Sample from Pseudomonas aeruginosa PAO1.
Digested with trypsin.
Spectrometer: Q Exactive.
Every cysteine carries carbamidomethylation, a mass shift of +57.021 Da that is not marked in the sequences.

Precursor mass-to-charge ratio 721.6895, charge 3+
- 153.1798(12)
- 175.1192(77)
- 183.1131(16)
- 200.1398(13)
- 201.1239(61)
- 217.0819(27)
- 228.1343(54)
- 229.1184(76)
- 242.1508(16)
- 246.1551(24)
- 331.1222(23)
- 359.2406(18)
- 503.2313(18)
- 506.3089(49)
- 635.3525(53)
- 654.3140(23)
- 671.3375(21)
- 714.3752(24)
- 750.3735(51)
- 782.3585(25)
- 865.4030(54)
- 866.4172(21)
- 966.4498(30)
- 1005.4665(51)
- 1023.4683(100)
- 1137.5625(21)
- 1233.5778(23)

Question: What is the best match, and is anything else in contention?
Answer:
#1 TDNLNLGAIDLGTDDEFIAR [very high]

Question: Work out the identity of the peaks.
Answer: 175.1192 (y1+), 200.1398 (internal-NL-CO), 201.1239 (internal-ID-CO), 217.0819 (b2+), 228.1343 (internal-NL), 229.1184 (internal-ID), 242.1508 (internal-LGA), 246.1551 (y2+), 331.1222 (b3+), 359.2406 (y3+), 503.2313 (y9-H2O++), 506.3089 (y4+), 635.3525 (y5+), 654.3140 (b6-NH3+), 671.3375 (b6+), 750.3735 (y6+), 782.3585 (b8-NH3+), 865.4030 (y7+), 966.4498 (y8+), 1005.4665 (y9-H2O+), 1023.4683 (y9+), 1233.5778 (y11-H2O+)

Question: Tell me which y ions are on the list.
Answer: y1, y2, y3, y4, y5, y6, y7, y8 and y9.

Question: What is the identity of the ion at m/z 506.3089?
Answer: It is y4+ at m/z 506.3089: the last 4 residues (FIAR), charge 1+.

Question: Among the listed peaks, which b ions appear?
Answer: b2, b3 and b6.

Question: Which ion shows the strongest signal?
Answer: You are looking at y9+ at m/z 1023.4683, which corresponds to the last 9 residues (GTDDEFIAR), charge 1+.